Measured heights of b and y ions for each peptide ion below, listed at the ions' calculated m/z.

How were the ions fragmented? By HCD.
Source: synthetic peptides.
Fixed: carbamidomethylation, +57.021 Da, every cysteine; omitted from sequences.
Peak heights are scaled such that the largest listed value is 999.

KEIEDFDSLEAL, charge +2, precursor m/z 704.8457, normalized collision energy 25
132.102 260 y1+
203.139 649 y2+
258.145 10 b2+
332.182 90 y3+
371.229 60 b3+
445.266 20 y4+
482.717 100 b8++
500.271 90 b4+
532.298 20 y5+
539.259 110 b9++
603.780 539 b10++
615.298 80 b5+
639.298 170 b11++
762.367 100 b6+
877.394 180 b7+
964.426 460 b8+
1077.510 639 b9+
1206.552 999 b10+
1277.590 290 b11+

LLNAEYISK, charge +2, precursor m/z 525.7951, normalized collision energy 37
147.113 190 y1+
227.175 599 b2+
234.145 999 y2+
341.218 100 b3+
347.229 529 y3+
412.255 20 b4+
510.292 430 y4+
639.335 160 y5+
710.372 210 y6+
824.415 500 y7+
937.499 130 y8+

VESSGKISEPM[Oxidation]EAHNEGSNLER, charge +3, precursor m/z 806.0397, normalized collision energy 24
175.119 67 y1+
229.118 250 b2+
316.150 50 b3+
528.247 283 y9++
563.765 83 y10++
588.299 83 b6+
645.798 67 b12++
675.342 100 y6+
749.846 266 b14++
750.331 999 y13++
804.385 166 y7+
858.368 782 y15++
871.388 200 b16++
914.910 916 y16++
917.457 350 b9+
918.428 333 y8+
978.958 150 y17++
1007.468 200 y18++
1050.984 67 y19++
1055.486 250 y9+
1094.500 483 y20++
1121.500 200 b21++

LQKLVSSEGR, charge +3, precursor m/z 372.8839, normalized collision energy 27
175.119 40 y1+
224.611 30 y4++
232.140 290 y2+
242.150 130 b2+
268.127 40 y5++
361.183 210 y3+
370.245 110 b3+
438.251 190 y8++
448.215 470 y4+
483.329 150 b4+
502.280 50 y9++
535.247 999 y5+
582.397 30 b5+
634.315 330 y6+
747.400 300 y7+

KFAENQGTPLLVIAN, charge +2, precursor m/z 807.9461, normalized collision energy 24
133.061 110 y1+
204.098 200 y2+
317.182 270 y3+
347.208 10 b3+
416.250 90 y4+
476.250 40 b4+
487.241 10 b9++
529.334 30 y5+
543.783 140 b10++
590.293 10 b5+
600.325 609 b11++
649.859 999 b12++
706.401 370 b13++
718.352 30 b6+
739.471 110 y7+
741.919 170 b14++
775.373 10 b7+
876.421 170 b8+
1086.558 100 b10+
1199.642 160 b11+
1298.710 240 b12+
1411.794 20 b13+

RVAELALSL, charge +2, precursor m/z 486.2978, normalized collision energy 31
132.102 240 y1+
219.134 559 y2+
285.174 10 b5++
320.692 40 b6++
332.218 20 y3+
420.751 40 b8++
456.257 130 b4+
569.341 270 b5+
640.378 999 b6+
753.462 649 b7+
840.494 160 b8+

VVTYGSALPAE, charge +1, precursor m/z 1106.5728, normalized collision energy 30
199.144 120 b2+
219.098 90 y2+
300.192 180 b3+
316.150 999 y3+
429.234 370 y4+
463.255 40 b4+
520.277 100 b5+
607.309 110 b6+
678.346 330 b7+
791.430 110 b8+

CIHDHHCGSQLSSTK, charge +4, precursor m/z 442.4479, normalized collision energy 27
147.113 130 y1+
211.616 70 y4++
248.160 170 y2+
268.158 40 y5++
274.122 30 b2+
335.193 310 y3+
339.797 30 b8+++
368.808 60 b9+++
400.666 30 b6++
404.214 60 y8++
411.181 40 b3+
411.494 70 b10+++
422.225 999 y4+
478.200 30 b12+++
480.682 70 b7++
509.193 140 b8++
526.208 80 b4+
535.309 250 y5+
552.709 380 b9++
616.738 729 b10++
663.267 40 b5+
673.280 70 b11++
800.326 40 b6+
960.356 20 b7+

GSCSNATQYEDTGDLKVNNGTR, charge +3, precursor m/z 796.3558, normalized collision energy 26
145.061 30 b2+
175.119 30 y1+
305.091 80 b3+
333.188 20 y3+
392.123 40 b4+
394.722 30 y7++
447.231 10 y4+
451.264 100 y8++
506.166 30 b5+
508.778 20 y9++
537.289 40 y10++
561.274 90 y5+
577.203 70 b6+
587.812 140 y11++
645.326 100 y12++
660.342 110 y6+
678.251 20 b7+
709.847 190 y13++
788.437 80 y7+
791.379 519 y14++
806.310 20 b8+
855.408 410 y15++
901.521 110 y8+
905.932 999 y16++
941.451 559 y17++
969.373 10 b9+
998.472 400 y18++
1016.548 20 y9+
1041.988 609 y19++
1073.570 50 y10+
1122.003 60 y20++
1174.617 70 y11+
1289.644 40 y12+
1418.687 30 y13+
1581.750 30 y14+

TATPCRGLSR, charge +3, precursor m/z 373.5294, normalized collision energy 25
173.092 210 b2+
175.119 20 y1+
274.140 30 b3+
374.698 40 y6++
423.224 829 y7++
432.257 10 y4+
473.748 999 y8++
509.267 290 y9++

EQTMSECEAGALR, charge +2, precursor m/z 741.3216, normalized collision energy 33
175.119 190 y1+
258.108 220 b2+
288.203 80 y2+
359.156 130 b3+
359.240 60 y3+
388.690 20 y7++
416.262 200 y4+
487.299 260 y5+
616.341 160 y6+
776.372 460 y7+
905.415 320 y8+
992.447 999 y9+
1123.487 320 y10+
1224.535 500 y11+

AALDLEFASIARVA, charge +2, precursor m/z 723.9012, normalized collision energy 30
143.081 200 b2+
189.123 50 y2+
256.166 180 b3+
345.224 170 y3+
371.193 509 b4+
416.262 310 y4+
484.277 130 b5+
529.346 190 y5+
613.319 120 b6+
616.378 559 y6+
687.415 669 y7+
760.388 50 b7+
831.425 30 b8+
834.483 999 y8+
963.526 899 y9+
1076.610 270 y10+
1191.637 400 y11+
1304.721 80 y12+